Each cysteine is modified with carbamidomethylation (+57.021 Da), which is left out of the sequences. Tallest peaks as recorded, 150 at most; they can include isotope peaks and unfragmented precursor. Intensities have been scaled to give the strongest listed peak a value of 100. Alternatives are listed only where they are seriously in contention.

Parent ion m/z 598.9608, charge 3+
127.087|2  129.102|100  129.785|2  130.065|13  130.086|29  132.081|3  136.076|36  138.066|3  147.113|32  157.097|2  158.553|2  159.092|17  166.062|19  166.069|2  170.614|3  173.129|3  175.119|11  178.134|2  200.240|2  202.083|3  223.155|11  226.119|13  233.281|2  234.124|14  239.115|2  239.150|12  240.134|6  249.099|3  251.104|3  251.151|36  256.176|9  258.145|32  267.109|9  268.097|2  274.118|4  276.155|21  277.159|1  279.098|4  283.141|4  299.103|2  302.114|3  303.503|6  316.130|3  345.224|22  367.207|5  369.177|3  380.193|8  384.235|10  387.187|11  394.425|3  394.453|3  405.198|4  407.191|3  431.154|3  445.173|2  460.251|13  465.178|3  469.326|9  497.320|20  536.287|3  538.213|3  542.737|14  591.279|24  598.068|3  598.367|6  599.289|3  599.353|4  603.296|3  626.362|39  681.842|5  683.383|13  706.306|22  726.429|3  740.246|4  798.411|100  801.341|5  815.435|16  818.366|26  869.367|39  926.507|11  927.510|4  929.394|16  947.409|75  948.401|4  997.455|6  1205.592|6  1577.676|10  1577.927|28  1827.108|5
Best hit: VRQLEGDKYDWEEK - 99%
Formula: C79H119N21O27
Mass error: +1.2 ppm
Cleavages seen: 12 of 13
Precursor neutral mass: 1793.861 Da
Residues the ladder does not order: V1-R2
Peak assignments:
129.102 y1-H2O
130.086 y1-NH3
136.076 imm. Y
147.113 y1
159.092 imm. W
239.150 b2-NH3
251.104 int(YD-CO)
256.176 b2
258.145 y2-H2O
274.118 int(DW-CO)
276.155 y2
277.159 y2 M+1
279.098 int(YD)
302.114 int(DW)
316.130 int(WE)
367.207 b3-NH3
384.235 b3
387.187 y3-H2O
405.198 y3
407.191 int(DKY)
431.154 int(DWE)
445.173 int(WEE)
465.178 int(YDW)
469.326 a4
497.320 b4
536.287 b9-H2O++
591.279 y4
598.367 a5
626.362 b5
683.383 b6
706.306 y5
798.411 b7
869.367 y6
926.507 b8
927.510 b8 M+1
997.455 y7

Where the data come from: The sample under study is from Schistosoma mansoni. The sample: material: esophageal fragment; time: adult, 45 days after mouse infection. Digestion: trypsin.